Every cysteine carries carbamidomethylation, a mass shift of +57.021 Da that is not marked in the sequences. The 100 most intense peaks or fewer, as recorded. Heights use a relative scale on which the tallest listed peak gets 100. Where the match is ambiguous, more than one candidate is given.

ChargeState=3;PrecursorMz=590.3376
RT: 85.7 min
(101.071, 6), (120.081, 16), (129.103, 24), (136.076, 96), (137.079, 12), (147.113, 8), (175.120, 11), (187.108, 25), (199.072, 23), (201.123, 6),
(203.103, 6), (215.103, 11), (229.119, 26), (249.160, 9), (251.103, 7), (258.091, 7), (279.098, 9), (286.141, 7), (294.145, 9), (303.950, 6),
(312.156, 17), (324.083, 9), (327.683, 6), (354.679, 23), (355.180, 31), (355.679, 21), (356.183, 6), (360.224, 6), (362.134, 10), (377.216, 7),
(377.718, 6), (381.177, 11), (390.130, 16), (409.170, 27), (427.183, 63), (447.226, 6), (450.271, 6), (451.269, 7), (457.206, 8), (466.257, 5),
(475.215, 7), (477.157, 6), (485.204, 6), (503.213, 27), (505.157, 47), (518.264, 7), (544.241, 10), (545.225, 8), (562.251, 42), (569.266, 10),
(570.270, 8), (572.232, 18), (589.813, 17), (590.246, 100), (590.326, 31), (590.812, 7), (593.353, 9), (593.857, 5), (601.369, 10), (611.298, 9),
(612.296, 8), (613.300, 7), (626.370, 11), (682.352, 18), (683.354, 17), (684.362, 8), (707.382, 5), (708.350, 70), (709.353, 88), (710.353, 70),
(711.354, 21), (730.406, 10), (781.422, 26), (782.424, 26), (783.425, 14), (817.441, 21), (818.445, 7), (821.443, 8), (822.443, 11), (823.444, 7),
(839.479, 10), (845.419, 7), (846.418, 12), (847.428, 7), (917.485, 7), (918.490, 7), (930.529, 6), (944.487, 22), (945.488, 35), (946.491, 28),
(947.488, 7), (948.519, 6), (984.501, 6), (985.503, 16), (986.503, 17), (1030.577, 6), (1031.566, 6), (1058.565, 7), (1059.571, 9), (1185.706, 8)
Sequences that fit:
* KFPGPVVNLSEIQNVK, 90%
Monoisotopic mass: 1767.9883 Da; Precursor mass error: +1.5 ppm; Bonds covered: 7 of 15; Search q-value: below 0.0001; Protein's organism: Mus musculus
Fragment annotation:
ion	m/z
immonium Q	101.071
immonium F	120.081
y1-H2O	129.103
y1	147.113
y3	360.224
y5	601.369
b6	626.370
y6	730.406
y7	817.441
y7 isotope	818.445
b8-NH3	822.443
b8-NH3 isotope	823.444
b8	839.479
y8	930.529
Probably co-isolated: GPREEIVYLPCIYR (3+), giving y1 175.120, y3 451.269, b5 569.266, y4 611.298, b6 682.352, y5 708.350, b7 781.422, b8 944.487, y7 984.501

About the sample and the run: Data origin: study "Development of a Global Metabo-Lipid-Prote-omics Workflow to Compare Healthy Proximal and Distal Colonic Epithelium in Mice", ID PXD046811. The origin of the sample is Mus musculus. The sample: genotype: wild type; health: healthy. enzyme=trypsin. Fragment spectra were generated by HCD and measured on Q Exactive HF-X.